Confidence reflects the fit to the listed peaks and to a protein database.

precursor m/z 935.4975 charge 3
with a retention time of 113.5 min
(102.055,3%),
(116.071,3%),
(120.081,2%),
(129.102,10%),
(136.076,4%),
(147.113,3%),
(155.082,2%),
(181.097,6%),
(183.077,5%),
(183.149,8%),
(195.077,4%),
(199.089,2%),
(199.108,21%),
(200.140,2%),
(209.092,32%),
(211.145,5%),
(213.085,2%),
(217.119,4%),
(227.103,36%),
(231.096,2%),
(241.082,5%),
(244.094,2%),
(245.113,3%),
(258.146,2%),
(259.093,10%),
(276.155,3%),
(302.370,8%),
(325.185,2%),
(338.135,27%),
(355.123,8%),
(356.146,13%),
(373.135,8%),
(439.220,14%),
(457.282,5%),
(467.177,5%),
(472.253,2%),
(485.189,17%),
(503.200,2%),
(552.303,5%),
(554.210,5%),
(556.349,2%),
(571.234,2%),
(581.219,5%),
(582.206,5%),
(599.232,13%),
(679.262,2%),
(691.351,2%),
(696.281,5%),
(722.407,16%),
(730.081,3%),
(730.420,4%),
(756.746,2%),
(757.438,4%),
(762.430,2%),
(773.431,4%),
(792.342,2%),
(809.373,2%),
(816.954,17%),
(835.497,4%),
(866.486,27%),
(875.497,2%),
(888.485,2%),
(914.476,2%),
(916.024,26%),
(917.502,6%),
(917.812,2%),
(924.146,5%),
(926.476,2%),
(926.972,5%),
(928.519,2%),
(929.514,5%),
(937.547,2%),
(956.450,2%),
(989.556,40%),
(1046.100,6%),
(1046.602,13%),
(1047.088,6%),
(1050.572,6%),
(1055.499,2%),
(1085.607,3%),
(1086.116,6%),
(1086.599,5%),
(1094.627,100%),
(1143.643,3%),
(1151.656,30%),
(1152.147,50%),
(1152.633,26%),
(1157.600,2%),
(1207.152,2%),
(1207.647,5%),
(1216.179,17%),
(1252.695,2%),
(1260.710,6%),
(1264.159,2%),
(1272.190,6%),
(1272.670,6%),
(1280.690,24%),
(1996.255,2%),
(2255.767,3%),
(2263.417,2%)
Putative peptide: (ac)-TTEENPIFVVSREPLNTIGLIYEK
P(correct): 99%
PTMs: acetylation on the N-terminus
Chemical formula: C127H202N30O41
Monoisotopic mass: 2803.4644 Da
Matched intensity: 66%
Cleavages seen: 18 of 23
From protein: Serine/threonine-protein kinase TBK1 (TBK1, Q9UHD2)
Protein positions: 373-396
Observed mass: 2803.471 Da
Order not shown by the fragments: T1-T2, R12-E13, P14-L15, N16-T17, G19-L20
Explained peaks:
- y19(2+), 1094.627
- y17(2+), 989.556
- b2-H2O, 227.103
- y20(2+), 1151.656
- y15(2+), 866.486
- y16(2+), 916.024
- y22(2+), 1280.690
- y21(2+), 1216.179
- b4-H2O, 485.189
- y14(2+), 816.954
- y6, 722.407
- y3, 439.220
- y18(2+) isotope, 1046.602
- b3-H2O, 356.146
- b5-H2O, 599.232
- y1-H2O, 129.102
- int(EE), 259.093
- int(EEN), 373.135
- int(EEN-H2O), 355.123
- int(PI-CO), 183.149
- y19-NH3(2+), 1086.116
- y18(2+), 1046.100
- y22-NH3(2+), 1272.190
- y11, 1260.710
- y9, 1050.572
- y4, 552.303
- b6-H2O, 696.281
- y21-NH3(2+), 1207.647
- int(EE-H2O), 241.082
- int(PI), 211.145
- int(PIFV), 457.282
- a2, 217.119
- imm Y, 136.076
- y13(2+), 773.431
- y7, 835.497
- y1, 147.113
- b2, 245.113
- a1, 116.071
- y19-H2O(2+), 1085.607
- imm E, 102.055
- y2, 276.155
- b7-H2O, 809.373
- int(NPI), 325.185
- y21-H2O(2+), 1207.152
- int(PIFVV), 556.349
- int(TE-H2O), 213.085
- y2-H2O, 258.146
- b9-H2O, 1055.499
- int(TE), 231.096
- int(NPIF), 472.253
- int(EN), 244.094
- b4, 503.200
- imm F, 120.081
- b8-H2O, 956.450

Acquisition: In terms of species, the sample is from Homo sapiens. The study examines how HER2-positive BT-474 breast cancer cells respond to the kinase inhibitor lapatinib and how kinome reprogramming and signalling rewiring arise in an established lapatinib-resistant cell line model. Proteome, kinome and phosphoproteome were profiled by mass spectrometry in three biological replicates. Sample details: material: cultured breast cancer cells. Digestion protease: trypsin. The peptide ions were fragmented by HCD.